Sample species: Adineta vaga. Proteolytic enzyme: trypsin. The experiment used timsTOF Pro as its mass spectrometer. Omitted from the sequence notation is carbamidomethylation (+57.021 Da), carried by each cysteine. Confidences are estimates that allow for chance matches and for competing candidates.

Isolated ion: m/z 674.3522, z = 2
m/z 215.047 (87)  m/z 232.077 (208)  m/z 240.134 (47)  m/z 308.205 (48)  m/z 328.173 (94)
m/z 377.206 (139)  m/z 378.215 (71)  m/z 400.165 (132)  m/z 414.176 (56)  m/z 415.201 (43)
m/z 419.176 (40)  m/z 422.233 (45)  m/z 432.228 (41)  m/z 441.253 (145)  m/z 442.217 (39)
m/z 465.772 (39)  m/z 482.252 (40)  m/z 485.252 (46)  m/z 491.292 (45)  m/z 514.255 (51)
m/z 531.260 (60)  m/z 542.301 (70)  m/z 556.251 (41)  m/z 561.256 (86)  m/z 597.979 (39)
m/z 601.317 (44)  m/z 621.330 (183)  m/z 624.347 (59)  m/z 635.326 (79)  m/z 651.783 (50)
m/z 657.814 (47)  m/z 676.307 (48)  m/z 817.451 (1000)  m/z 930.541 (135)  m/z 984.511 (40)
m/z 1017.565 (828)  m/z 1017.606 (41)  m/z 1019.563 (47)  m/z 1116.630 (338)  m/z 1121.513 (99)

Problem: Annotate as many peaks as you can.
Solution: 377.206 -> y3 +TEK; 621.330 -> y5 +MI; 817.451 -> y7 +PV; 930.541 -> y8 +L; 465.772 -> y8(2+); 1017.565 -> y9 +S; 1116.630 -> y10 +V; 232.077 -> b2 +AC; 531.260 -> b5 +VSL; 400.165 -> b4-H2O; 328.173 -> int PVM; 441.253 -> int LPVM; 542.301 -> int PVMIT

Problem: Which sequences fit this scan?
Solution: ACVSLPVMITEK
Probability: 99%

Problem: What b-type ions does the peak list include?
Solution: b2 and b5.

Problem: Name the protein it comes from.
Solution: MD-2-related lipid-recognition domain-containing protein (BJG266_LOCUS29075, A0A814ZDL3, Adineta steineri), residues 145 to 156 (shared; other genes: 6).

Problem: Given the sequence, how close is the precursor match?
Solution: The computed m/z is 674.3542; the error is therefore -2.9 ppm.

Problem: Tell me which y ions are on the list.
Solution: y3, y5, y7, y8, y9 and y10.